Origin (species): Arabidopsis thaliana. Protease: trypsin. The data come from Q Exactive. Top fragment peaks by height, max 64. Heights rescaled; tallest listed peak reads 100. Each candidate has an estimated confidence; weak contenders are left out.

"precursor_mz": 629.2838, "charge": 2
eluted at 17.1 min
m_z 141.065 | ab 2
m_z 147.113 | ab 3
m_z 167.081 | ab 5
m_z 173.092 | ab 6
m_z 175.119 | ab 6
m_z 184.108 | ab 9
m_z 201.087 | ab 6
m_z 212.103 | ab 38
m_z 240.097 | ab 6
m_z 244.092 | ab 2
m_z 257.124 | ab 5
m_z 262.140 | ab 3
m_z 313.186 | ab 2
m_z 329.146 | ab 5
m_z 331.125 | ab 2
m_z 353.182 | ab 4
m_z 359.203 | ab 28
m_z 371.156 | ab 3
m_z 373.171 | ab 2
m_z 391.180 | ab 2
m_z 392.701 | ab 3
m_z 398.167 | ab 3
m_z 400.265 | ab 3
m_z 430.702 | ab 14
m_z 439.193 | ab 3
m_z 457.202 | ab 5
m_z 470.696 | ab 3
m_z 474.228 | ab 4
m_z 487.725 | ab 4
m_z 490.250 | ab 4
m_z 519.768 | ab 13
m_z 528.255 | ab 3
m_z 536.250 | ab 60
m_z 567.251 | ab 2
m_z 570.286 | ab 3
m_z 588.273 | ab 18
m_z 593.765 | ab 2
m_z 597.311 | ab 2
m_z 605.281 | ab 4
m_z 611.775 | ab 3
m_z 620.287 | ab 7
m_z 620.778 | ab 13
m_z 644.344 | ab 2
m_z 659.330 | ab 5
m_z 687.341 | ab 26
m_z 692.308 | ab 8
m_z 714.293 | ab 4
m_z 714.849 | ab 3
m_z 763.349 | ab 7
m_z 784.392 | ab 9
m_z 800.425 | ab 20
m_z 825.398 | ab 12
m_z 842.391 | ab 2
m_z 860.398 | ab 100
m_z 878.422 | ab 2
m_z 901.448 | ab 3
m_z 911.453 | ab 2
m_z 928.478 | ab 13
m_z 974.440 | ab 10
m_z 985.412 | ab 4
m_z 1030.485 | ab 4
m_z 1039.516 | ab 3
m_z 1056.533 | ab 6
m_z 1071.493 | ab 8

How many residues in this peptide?
The peptide has 12 residues.

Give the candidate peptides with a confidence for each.
#1 ADPNPASDVEDK	0.99

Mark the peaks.
y8 at 860.40, y10^2 at 536.25, internal PN at 212.10, y8^2 at 430.70, y9 at 974.44, internal PN-CO at 184.11, y10 at 1071.49, y6 at 692.31, y7 at 763.35, y9^2 at 487.73, y5 at 605.28, y4 at 490.25, y1 at 147.11, internal PASD at 371.16, y2 at 262.14, b4 at 398.17, y3 at 391.18, y8-H2O at 842.39, y11^2 at 593.77, y3-H2O at 373.17
Likely interfering peptide: AEQQLVNDPSR/2 at m/z 628.81, with y1 at 175.12, b2 at 201.09, b3 at 329.15, y3 at 359.20, b4 at 457.20, y4 at 474.23, b5 at 570.29, y5 at 588.27, y6 at 687.34, y7 at 800.43, y8 at 928.48